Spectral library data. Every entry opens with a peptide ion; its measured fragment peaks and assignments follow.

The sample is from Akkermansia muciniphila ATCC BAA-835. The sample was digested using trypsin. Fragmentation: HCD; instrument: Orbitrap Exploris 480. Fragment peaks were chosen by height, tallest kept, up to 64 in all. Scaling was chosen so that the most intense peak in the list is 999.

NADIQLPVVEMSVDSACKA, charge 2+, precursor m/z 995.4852
101.071 47 Imm-Q
110.071 74
110.618 51
129.102 61
186.087 247 b2
232.141 104
242.150 63
278.113 107
301.114 202 b3
347.228 70
352.197 57
357.177 62 DIQ internal
363.205 54
414.197 177 b4
458.235 999
479.230 56 y5
517.334 76
525.230 69 b5-NH3
536.211 66
542.256 170 b5
621.302 88
638.314 65 b6-NH3
646.386 67
649.295 75
655.340 191 b6
670.315 254
686.362 53
741.351 179
762.380 49
780.353 59 y8
800.374 98
842.401 289
857.410 46
879.891 79
885.426 100
888.892 125
911.389 68 y9
955.484 210
977.506 61
986.466 105
1035.451 159
1040.436 93 y10
1092.544 273
1120.542 52
1132.510 65
1139.515 97 y11
1148.537 175
1206.644 87
1206.985 107
1247.552 53
1249.592 112
1255.609 136
1302.614 50
1320.627 113
1326.643 98
1335.627 847 y13
1410.635 56
1441.670 72
1448.712 134 y14
1532.698 221
1576.779 73 y15
1599.740 113
1600.713 49
1639.726 66
Assignment confidence: confident, 99%